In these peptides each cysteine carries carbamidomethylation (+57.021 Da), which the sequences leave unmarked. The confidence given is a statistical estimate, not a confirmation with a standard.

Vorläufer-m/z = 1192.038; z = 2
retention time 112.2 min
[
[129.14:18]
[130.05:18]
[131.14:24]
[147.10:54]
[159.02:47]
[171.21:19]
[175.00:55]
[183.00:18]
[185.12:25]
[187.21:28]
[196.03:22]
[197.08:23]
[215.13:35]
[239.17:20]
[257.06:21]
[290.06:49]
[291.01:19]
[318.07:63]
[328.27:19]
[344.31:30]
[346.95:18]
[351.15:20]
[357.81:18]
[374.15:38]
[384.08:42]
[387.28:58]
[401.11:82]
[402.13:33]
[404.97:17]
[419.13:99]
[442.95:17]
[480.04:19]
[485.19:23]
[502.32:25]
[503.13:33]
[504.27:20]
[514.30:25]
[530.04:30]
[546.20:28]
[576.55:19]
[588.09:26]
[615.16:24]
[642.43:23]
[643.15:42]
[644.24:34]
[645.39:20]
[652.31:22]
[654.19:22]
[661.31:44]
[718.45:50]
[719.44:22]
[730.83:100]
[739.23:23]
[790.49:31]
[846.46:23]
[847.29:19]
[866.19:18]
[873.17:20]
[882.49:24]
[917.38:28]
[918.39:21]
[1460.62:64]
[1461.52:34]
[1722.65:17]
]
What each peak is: y1 = 175.00, a2 = 290.06, b2 = 318.07, y3 = 387.28, b3-H2O = 401.11, b3 = 419.13, y4-NH3 = 485.19, y4 = 502.32, b4-H2O = 514.30, b5-H2O = 643.15, b5 = 661.31, y6 = 718.45, y6 13C = 719.44, y13(2+) = 730.83, y7 = 846.46, y8 = 917.38, y13 = 1460.62, y13 13C = 1461.52, y15 = 1722.65
Interpretation: WMTIEFDPQCGTAQSEDVIR [99%]
Mods: only the fixed ones
Matched intensity: 45%
Backbone bonds with an ion: 10 of 19
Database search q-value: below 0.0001
Protein match: E3 ubiquitin-protein ligase MYCBP2 (Mycbp2, Q7TPH6)
Protein positions: 2044-2063
Taxon: Mus musculus

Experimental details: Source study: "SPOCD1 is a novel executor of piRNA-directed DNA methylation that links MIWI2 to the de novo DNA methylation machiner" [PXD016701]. Source species: Mus musculus. The study asks how the piRNA-guided protein MIWI2 directs de novo DNA methylation of young transposable elements in male foetal germ cells. Anti-HA affinity purifications from foetal testes of mice carrying HA-tagged SPOCD1 were compared with the same purification from wild-type testes to find SPOCD1-associated proteins, with lysates treated with benzonase. Peptides were produced with trypsin as the protease. Instrument = Orbitrap Fusion Lumos; fragmentation = HCD. Low-resolution MS/MS; allow 0.5 m/z on fragment masses.